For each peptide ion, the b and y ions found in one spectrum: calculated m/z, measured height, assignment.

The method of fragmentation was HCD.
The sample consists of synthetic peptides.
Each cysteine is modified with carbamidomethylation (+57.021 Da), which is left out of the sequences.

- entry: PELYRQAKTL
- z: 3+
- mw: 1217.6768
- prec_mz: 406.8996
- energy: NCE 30
132.10  609 <y1>
227.10  999 <b2>
233.15  849 <y2>
330.18  50 <b5(2+)>
361.24  90 <y3>
394.21  140 <b6(2+)>
429.73  110 <b7(2+)>
440.26  200 <y7(2+)>
493.77  549 <b8(2+)>
496.80  679 <y8(2+)>
544.30  480 <b9(2+)>
560.34  50 <y5>
561.32  829 <y9(2+)>
787.41  70 <b6>
858.45  210 <b7>
879.50  360 <y7>
986.54  60 <b8>
$$$$

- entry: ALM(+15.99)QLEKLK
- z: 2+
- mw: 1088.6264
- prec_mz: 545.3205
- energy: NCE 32
147.11  482 <y1>
185.13  660 <b2>
260.20  303 <y2>
332.16  143 <b3>
388.29  321 <y3>
453.26  999 <y7(2+)>
460.22  143 <b4>
509.80  410 <y8(2+)>
517.33  357 <y4>
573.31  125 <b5>
630.42  553 <y5>
702.35  125 <b6>
758.48  660 <y6>
905.51  856 <y7>
943.53  125 <b8>
$$$$

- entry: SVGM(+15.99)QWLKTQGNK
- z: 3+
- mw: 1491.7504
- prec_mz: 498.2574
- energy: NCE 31
147.11  290 <y1>
187.11  190 <b2>
244.13  40 <b3>
261.16  40 <y2>
318.18  70 <y3>
446.24  30 <y4>
487.77  20 <y8(2+)>
547.28  110 <y5>
551.80  80 <y9(2+)>
625.32  70 <y10(2+)>
653.83  999 <y11(2+)>
675.38  110 <y6>
703.37  40 <y12(2+)>
788.46  100 <y7>
974.54  70 <y8>
1102.60  30 <y9>
$$$$

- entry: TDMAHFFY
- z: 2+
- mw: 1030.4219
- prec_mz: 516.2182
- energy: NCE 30
182.08  999 <y1>
217.08  999 <b2>
278.61  50 <b5(2+)>
329.15  250 <y2>
352.15  80 <b6(2+)>
476.22  50 <y3>
556.22  350 <b5>
613.28  260 <y4>
684.31  240 <y5>
703.29  619 <b6>
815.35  390 <y6>
850.36  230 <b7>
930.38  270 <y7>
$$$$

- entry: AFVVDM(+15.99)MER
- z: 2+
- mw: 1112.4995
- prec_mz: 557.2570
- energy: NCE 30
175.12  120 <y1>
219.11  999 <b2>
304.16  20 <y2>
318.18  290 <b3>
398.67  40 <y6(2+)>
435.20  50 <y3>
448.20  70 <y7(2+)>
582.24  160 <y4>
697.26  689 <y5>
796.33  929 <y6>
895.40  629 <y7>
$$$$

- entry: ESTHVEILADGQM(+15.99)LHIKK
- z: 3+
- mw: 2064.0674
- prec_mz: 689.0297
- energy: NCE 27
147.11  599 <y1>
275.21  599 <y2>
388.29  200 <y3>
455.19  300 <b4>
485.78  999 <y8(2+)>
525.35  300 <y4>
543.29  300 <y9(2+)>
554.26  300 <b5>
578.81  300 <y10(2+)>
635.35  200 <y11(2+)>
638.43  200 <y5>
691.89  200 <y12(2+)>
714.33  100 <b13(2+)>
756.42  500 <y13(2+)>
785.47  200 <y6>
796.38  699 <b7>
805.95  500 <y14(2+)>
839.40  300 <b15(2+)>
874.48  200 <y15(2+)>
895.94  200 <b16(2+)>
909.47  300 <b8>
959.99  300 <b17(2+)>
970.55  200 <y8>
980.50  400 <b9>
1085.58  300 <y9>
1095.53  200 <b10>
1156.61  200 <y10>
$$$$

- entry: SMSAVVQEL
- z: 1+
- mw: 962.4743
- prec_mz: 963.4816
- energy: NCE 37
132.10  404 <y1>
219.08  999 <b2>
306.11  659 <b3>
377.15  723 <b4>
476.22  298 <b5>
$$$$

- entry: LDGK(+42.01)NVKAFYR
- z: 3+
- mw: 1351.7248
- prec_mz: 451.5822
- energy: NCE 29
175.12  50 <y1>
229.12  60 <b2>
338.18  40 <y2>
342.70  10 <y5(2+)>
449.25  60 <y7(2+)>
485.25  80 <y3>
534.30  80 <y8(2+)>
556.29  230 <y4>
562.81  649 <y9(2+)>
620.33  999 <y10(2+)>
684.38  210 <y5>
783.45  80 <y6>
897.49  150 <y7>
$$$$

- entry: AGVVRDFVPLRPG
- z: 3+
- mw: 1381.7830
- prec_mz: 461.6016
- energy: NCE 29
129.07  20 <b2>
173.09  20 <y2>
228.13  20 <b3>
270.17  330 <y5(2+)>
299.67  10 <b6(2+)>
329.19  30 <y3>
442.28  100 <y4>
483.30  10 <b5>
528.80  20 <y9(2+)>
539.33  999 <y5>
578.34  90 <y10(2+)>
598.33  70 <b6>
627.87  70 <y11(2+)>
638.40  10 <y6>
656.38  130 <y12(2+)>
745.40  370 <b7>
844.47  90 <b8>
$$$$

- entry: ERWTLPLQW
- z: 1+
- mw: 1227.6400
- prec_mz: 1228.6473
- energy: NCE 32
286.15  190 <b2>
333.16  300 <y2>
472.23  100 <b3>
543.29  999 <y4>
573.28  150 <b4>
656.38  130 <y5>
686.36  340 <b5>
896.50  140 <b7>
1024.56  549 <b8>
1099.60  569 <y8>
$$$$